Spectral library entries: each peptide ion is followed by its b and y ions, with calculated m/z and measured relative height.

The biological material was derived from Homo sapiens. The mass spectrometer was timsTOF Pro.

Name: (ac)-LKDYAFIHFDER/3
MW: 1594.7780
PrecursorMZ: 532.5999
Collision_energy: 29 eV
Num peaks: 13
304.1616 95 y2
352.1616 38 y5²⁺
399.2238 30 b3
408.7036 57 y6²⁺
419.1885 40 y3
482.2378 84 y7²⁺
517.7563 39 y8²⁺
562.2872 20 b4
566.2569 100 y4
633.3243 38 b5
703.3158 82 y5
816.3999 23 y6
1034.5054 29 y8

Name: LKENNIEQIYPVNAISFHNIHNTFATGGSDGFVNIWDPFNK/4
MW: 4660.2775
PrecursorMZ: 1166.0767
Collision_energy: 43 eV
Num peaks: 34
261.1557 73 y2
371.2289 46 b3
408.2242 51 y3
421.2243 22 b7²⁺
485.2536 21 b8²⁺
485.2718 24 b4
505.2769 100 y4
566.7929 11 y9²⁺
599.3148 50 b5
620.3038 77 y5
623.3273 31 b10²⁺
671.8537 44 b11²⁺
712.3988 24 b6
806.3832 74 y6
813.9279 21 b14²⁺
826.8888 39 y15²⁺
841.4414 26 b7
870.4700 40 b15²⁺
877.4127 10 y16²⁺
919.4672 8 y7
969.5000 34 b8
1033.5101 42 y8
1056.0497 10 b18²⁺
1082.5841 8 b9
1113.0712 50 b19²⁺
1132.5786 27 y9
1162.5402 65 y21²⁺
1169.6132 8 b20²⁺
1245.6473 49 b10
1276.1036 38 y23²⁺
1454.7407 18 b25²⁺
1505.2645 33 b26²⁺
1533.7753 35 b27²⁺
1538.7274 41 y13

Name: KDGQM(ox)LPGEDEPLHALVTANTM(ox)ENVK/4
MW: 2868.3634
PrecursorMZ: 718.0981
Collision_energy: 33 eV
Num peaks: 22
345.1680 55 b6²⁺
360.2242 45 y3
393.6944 100 b7²⁺
426.2000 41 y7²⁺
429.2092 25 b4
489.2667 77 y4
576.2446 76 b5
636.3021 71 y5
689.3287 49 b6
737.3498 34 y6
782.3590 73 b14²⁺
786.3815 23 b7
843.4029 11 b8
851.3928 37 y7
874.4196 47 b16²⁺
922.4299 13 y8
923.9539 27 b17²⁺
949.4698 41 y17²⁺
972.4455 78 b9
974.4777 32 b18²⁺
1023.4775 34 y9
1067.0177 12 b20²⁺

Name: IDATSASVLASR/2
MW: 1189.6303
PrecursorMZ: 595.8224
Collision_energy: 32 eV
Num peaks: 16
229.1183 13 b2
262.1510 6 y2
300.1554 17 b3
333.1881 21 y3
401.2031 15 b4
446.2722 23 y4
488.2351 11 b5
545.3406 35 y5
559.2722 10 b6
632.3726 75 y6
703.4097 67 y7
790.4418 100 y8
891.4894 46 y9
962.5266 32 y10
1016.5259 14 b11
1077.5535 11 y11

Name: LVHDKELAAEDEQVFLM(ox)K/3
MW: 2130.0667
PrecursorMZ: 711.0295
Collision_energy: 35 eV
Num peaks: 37
213.1598 6 b2
294.1482 62 y2
297.1739 40 b5²⁺
350.2187 37 b3
391.2175 43 y6²⁺
407.2323 68 y3
418.2372 52 b7²⁺
453.7558 18 b8²⁺
465.2456 46 b4
489.2744 57 b9²⁺
553.7957 74 b10²⁺
554.3007 75 y4
593.3406 26 b5
611.3091 100 b11²⁺
613.2921 41 y10²⁺
653.3691 27 y5
675.8304 48 b12²⁺
705.3527 26 y12²⁺
722.3832 70 b6
739.8597 89 b13²⁺
781.4277 41 y6
789.3939 29 b14²⁺
833.9214 31 y14²⁺
835.4672 30 b7
891.4349 26 y15²⁺
906.5043 15 b8
910.4703 19 y7
919.4702 7 b16²⁺
959.9644 33 y16²⁺
977.5414 17 b9
992.9879 22 b17²⁺
1009.4986 14 y17²⁺
1025.4972 44 y8
1106.5841 33 b10
1154.5398 24 y9
1225.5769 21 y10
1350.6536 21 b12

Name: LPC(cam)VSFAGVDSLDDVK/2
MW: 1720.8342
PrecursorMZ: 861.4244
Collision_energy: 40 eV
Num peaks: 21
211.1441 64 b2
361.2082 45 y3
371.1747 100 b3
470.2432 51 b4
476.2351 58 y4
557.2752 36 b5
589.3192 23 y5
676.3512 9 y6
704.3436 39 b6
775.3807 37 b7
791.3781 51 y7
832.4022 43 b8
890.4465 36 y8
931.4706 45 b9
947.4680 35 y9
1018.5051 31 y10
1046.4976 20 b10
1133.5295 36 b11
1165.5735 34 y11
1252.6056 64 y12
1476.6675 38 b14

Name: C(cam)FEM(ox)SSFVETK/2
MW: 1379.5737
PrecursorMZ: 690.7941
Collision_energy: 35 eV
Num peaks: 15
248.1605 72 y2
308.1064 99 b2
377.2031 97 y3
437.1489 90 b3
476.2715 85 y4
584.1843 30 b4
623.3399 33 y5
671.2164 33 b5
710.3719 62 y6
758.2484 46 b6
797.4039 100 y7
905.3168 34 b7
944.4393 40 y8
1073.4819 66 y9
1220.5504 54 y10

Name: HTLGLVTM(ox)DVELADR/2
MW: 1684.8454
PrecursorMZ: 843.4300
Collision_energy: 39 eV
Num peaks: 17
239.1139 99 b2
352.1979 30 b3
361.1830 100 y3
474.2671 35 y4
522.3035 37 b5
603.3097 41 y5
621.3719 39 b6
702.3781 67 y6
722.4196 12 b7
869.4550 89 b8
1065.4882 16 y9
1164.5565 12 y10
1212.5929 17 b11
1277.6406 29 y11
1325.6770 12 b12
1334.6620 14 y12
1447.7461 24 y13

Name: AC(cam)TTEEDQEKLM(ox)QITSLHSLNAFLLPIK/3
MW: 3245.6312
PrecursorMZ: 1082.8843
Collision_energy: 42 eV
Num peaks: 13
260.1969 100 y2
357.2496 48 y3
470.3337 36 y4
583.4178 42 y5
626.8743 36 y11²⁺
683.4163 17 y12²⁺
692.2556 85 b6
915.5662 60 y8
1028.0872 30 y18²⁺
1066.4854 63 b18²⁺
1092.1346 29 y19²⁺
1389.1597 41 b24²⁺
1445.7017 8 b25²⁺

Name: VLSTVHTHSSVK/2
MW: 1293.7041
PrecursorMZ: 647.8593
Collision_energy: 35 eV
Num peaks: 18
213.1598 36 b2
300.1918 32 b3
333.2133 26 y3
401.2395 5 b4
420.2453 31 y4
557.3042 39 y5
637.3668 17 b6
658.3519 100 y6
738.4145 39 b7
795.4108 74 y7
875.4734 19 b8
894.4792 23 y8
962.5054 7 b9
995.5269 23 y9
1049.5375 5 b10
1082.5588 32 y10
1148.6058 27 b11
1195.6429 20 y11

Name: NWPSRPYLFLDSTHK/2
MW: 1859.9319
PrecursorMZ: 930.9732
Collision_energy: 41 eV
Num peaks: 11
284.1717 76 y2
385.2194 54 y3
472.2514 100 y4
587.2784 58 y5
641.3154 53 b5
700.3624 75 y6
738.3682 59 b6
1161.5840 28 b9
1389.6949 34 b11
1476.7271 58 b12
1577.7747 40 b13

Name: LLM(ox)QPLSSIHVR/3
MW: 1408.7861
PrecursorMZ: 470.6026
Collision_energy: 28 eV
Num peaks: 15
227.1754 41 b2
274.1874 19 y2
374.2108 61 b3
406.2429 20 y7²⁺
411.2463 61 y3
454.7693 23 y8²⁺
502.2694 30 b4
524.3303 17 y4
592.3162 22 y10²⁺
599.3221 11 b5
611.3624 16 y5
698.3944 100 y6
811.4785 57 y7
908.5312 91 y8
1036.5898 4 y9

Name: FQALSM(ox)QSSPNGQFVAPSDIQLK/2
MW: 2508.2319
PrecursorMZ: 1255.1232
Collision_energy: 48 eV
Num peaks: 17
347.1714 26 b3
388.2554 55 y3
460.2554 70 b4
501.3395 64 y4
547.2875 40 b5
694.3229 28 b6
703.3985 49 y6
800.4512 66 y7
822.3815 25 b7
871.4883 30 y8
909.4135 35 b8
996.4455 25 b9
1117.6252 20 y10
1207.5413 26 b11
1245.6837 100 y11
1392.6212 9 b13
1539.6897 17 b14